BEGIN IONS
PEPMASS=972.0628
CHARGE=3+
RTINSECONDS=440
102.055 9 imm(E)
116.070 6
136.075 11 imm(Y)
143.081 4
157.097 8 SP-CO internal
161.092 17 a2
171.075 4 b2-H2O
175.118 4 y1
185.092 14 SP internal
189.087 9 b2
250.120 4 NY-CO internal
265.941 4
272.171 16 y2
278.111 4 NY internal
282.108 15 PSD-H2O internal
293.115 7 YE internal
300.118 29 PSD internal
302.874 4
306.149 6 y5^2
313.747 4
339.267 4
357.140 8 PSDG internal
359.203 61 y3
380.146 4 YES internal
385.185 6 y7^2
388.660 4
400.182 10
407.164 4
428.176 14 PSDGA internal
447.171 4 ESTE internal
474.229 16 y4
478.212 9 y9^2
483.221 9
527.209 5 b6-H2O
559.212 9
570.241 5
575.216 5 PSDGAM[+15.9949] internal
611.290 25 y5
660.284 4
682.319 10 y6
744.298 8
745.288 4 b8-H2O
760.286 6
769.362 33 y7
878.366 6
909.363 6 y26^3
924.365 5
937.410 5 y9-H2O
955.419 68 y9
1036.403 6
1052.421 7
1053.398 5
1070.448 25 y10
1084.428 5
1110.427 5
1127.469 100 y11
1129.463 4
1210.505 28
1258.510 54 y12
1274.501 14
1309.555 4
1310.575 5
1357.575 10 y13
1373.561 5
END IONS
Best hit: TSPSDGAM[+15.9949]ANYESTEVMGDGESAHDSPR
Probability: 85%
Alternative assignments: TSPSDGAMANYESTEVM[+15.9949]GDGESAHDSPR, 5%
Formula: C115H176N34O51S2; Precursor error: +0.0 ppm; Matched intensity: 78%; Cleavages seen: 13 of 27; Neutral mass: 2913.167 Da; Order not fixed by the main ion series: T1-S2, P3-E15, G20-E21

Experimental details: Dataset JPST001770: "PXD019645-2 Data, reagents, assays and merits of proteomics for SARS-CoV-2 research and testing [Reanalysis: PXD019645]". Digestion protease: trypsin. Acquisition was done on Orbitrap Fusion Lumos.